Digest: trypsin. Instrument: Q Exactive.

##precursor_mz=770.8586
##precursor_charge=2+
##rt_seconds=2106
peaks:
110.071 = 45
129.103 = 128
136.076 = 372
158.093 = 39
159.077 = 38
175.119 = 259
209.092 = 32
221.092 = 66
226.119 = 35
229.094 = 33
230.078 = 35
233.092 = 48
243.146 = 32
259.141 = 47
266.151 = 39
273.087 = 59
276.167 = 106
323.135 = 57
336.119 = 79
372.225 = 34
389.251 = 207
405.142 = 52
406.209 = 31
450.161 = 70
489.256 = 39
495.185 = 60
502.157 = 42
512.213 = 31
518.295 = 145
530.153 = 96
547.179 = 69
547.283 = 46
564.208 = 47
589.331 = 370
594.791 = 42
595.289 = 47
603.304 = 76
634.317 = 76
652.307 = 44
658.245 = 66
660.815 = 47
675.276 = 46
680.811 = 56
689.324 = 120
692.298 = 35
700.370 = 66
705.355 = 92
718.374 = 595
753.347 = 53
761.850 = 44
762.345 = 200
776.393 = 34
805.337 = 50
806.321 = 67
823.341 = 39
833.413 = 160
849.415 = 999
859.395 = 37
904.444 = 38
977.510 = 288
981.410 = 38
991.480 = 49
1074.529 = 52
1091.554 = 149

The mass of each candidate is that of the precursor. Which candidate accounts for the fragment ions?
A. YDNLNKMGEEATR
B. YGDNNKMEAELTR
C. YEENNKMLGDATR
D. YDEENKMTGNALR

Candidate B. b and y ions matched to peaks: 3 for A, 20 for B, 3 for C and 2 for D.

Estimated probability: 99%
Peak annotations:
- y1, 175.119
- y2, 276.167
- y3, 389.251
- y4, 518.295
- y5, 589.331
- y6, 718.374
- y7, 849.415
- y8, 977.510
- y8(2+), 489.256
- y9, 1091.554
- y10(2+), 603.304
- y11(2+), 660.815
- y12(2+), 689.324
- b2, 221.092
- b3, 336.119
- b4, 450.161
- b5, 564.208
- b6, 692.298
- b7, 823.341
- b9(2+), 512.213
- y1-NH3, 158.093
- y2-NH3, 259.141
- y3-NH3, 372.225
- y6-H2O, 700.370
- y9-NH3, 1074.529
- y10-NH3(2+), 594.791
- y11-NH3(2+), 652.307
- y12-NH3(2+), 680.811
- b5-NH3, 547.179
- b6-NH3, 675.276
- b7-H2O, 805.337
- b7-NH3, 806.321
- precursor-H2O(2+), 761.850
- precursor-NH3(2+), 762.345
- internal NN, 229.094
- internal DN, 230.078
- internal NK, 243.146
- imm. Y, 136.076
- y10-NH3(2+) M+1, 595.289